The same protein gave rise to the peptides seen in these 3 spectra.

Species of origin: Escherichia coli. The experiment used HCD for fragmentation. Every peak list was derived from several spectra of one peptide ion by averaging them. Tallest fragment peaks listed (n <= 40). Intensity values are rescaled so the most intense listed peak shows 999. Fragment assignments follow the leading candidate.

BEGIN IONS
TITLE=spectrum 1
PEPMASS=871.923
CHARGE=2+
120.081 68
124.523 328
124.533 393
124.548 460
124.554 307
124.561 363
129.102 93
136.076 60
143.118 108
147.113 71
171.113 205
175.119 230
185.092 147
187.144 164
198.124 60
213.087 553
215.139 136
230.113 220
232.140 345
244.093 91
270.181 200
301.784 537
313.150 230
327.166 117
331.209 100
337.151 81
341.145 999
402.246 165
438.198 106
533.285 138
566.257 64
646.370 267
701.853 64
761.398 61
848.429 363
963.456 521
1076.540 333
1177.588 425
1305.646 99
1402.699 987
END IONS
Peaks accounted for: y1 +R = 175.12, y2 +G = 232.14, y3 +V = 331.21, y4 +A = 402.25, y5 +M = 533.29, y6 +I = 646.37, y7 +D = 761.40, y8 +S = 848.43, y9 +D = 963.46, y10 +L = 1076.54, y11 +T = 1177.59, y12 +Q = 1305.65, y13 +P = 1402.70, y13(2+) = 701.85, b2 +PD = 213.09, b3 +Q = 341.15, b4 +P = 438.20, b5 +Q = 566.26, a2 = 185.09, a3 = 313.15, internal-AV-CO = 143.12, internal-AV = 171.11, internal-TL-CO = 187.14, internal-TL = 215.14, internal-QT = 230.11, internal-DQ = 244.09, internal-PQT = 327.17
Shortlist:
- PDQPQTLDSDIMAVGR 0.99

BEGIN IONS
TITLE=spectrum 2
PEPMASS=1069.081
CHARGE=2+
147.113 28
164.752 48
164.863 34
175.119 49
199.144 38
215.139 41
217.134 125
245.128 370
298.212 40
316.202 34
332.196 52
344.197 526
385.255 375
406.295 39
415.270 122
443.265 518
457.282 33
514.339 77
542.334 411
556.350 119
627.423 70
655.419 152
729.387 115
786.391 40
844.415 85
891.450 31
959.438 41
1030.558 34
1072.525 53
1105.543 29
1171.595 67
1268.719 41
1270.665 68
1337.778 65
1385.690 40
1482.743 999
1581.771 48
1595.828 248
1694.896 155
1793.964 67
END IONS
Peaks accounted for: y1 +R = 175.12, y3 +PL = 385.26, y7 = 729.39, y8 +D = 844.42, y9 +D = 959.44, y10 +I = 1072.53, y11 +V = 1171.60, y12 +V = 1270.67, y13 +D = 1385.69, y14 +P = 1482.74, y15 +L = 1595.83, y16 +V = 1694.90, y17 +V = 1793.96, b2 +PF = 245.13, b3 +V = 344.20, b4 +V = 443.27, b5 +V = 542.33, b6 +L = 655.42, a2 = 217.13, a3 = 316.20, a4 = 415.27, a5 = 514.34, a6 = 627.42, internal-VV = 199.14, internal-VVV = 298.21
Shortlist:
- PFVVVLPDVVIDDASADPLR 0.99

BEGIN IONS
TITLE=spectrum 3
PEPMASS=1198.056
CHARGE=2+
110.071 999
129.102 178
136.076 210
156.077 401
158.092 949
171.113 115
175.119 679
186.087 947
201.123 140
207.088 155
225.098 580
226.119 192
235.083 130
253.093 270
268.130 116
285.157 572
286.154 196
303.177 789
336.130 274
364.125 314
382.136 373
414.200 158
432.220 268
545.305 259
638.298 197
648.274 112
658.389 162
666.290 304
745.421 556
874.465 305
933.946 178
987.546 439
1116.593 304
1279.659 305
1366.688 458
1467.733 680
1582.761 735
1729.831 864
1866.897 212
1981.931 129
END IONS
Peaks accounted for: y1 +R = 175.12, y2 +Q = 303.18, y3 +E = 432.22, y4 +L = 545.31, y5 +L = 658.39, y6 +S = 745.42, y7 +E = 874.47, y8 +L = 987.55, y9 +E = 1116.59, y10 +Y = 1279.66, y11 +S = 1366.69, y12 +T = 1467.73, y13 +D = 1582.76, y14 +F = 1729.83, y15 +H = 1866.90, y15(2+) = 933.95, y16 +N(deam) = 1981.93, b2 +NA = 186.09, b3 +V = 285.16, b4 +E = 414.20, b6 +N(deam)H = 666.29, y2-NH3 = 286.15, b3-NH3 = 268.13, b6-H2O = 648.27, a2 = 158.09, a6 = 638.30, internal-AV = 171.11, internal-SL = 201.12, internal-N(deam)H-CO = 225.10, internal-N(deam)H = 253.09, internal-EN(deam)H-H2O = 364.13, internal-EN(deam)H = 382.14, imm(H) = 110.07, imm(Y) = 136.08
Shortlist:
- NAVEN(deam)HFDTSYELESLLEQR 0.99

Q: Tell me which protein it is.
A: UTP--glucose-1-phosphate uridylyltransferase (galF, P0AAB6).

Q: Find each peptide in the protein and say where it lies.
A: NAVENHFDTSYELESLLEQR (61-80), PFVVVLPDVVIDDASADPLR (125-144), PDQPQTLDSDIMAVGR (199-214).

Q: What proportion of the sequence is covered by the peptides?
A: 56/297 residues (19%).